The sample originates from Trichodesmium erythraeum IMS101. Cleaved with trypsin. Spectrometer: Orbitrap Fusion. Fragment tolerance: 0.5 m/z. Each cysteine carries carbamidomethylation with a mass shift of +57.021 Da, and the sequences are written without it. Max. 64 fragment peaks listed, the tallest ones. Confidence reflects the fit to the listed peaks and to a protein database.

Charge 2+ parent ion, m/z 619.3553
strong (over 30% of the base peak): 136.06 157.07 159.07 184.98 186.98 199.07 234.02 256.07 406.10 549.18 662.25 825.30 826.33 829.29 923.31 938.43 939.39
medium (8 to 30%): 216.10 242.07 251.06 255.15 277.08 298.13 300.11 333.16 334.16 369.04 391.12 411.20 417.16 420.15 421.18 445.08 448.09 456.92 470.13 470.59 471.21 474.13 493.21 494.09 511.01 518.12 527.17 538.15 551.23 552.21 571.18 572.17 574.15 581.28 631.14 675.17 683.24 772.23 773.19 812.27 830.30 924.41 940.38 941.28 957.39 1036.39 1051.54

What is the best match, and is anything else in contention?
* SVILYLESVSK, almost certain

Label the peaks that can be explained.
ion	m/z
y2	234.02
y3	333.16
y4	420.15
y5	549.18
y6	662.25
y7	825.30
y8	938.43
y9	1051.54
b2	186.98
b3	300.11
a2	159.07
Y immonium	136.06
y7 isotope	826.33

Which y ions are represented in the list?
y2, y3, y4, y5, y6, y7, y8 and y9.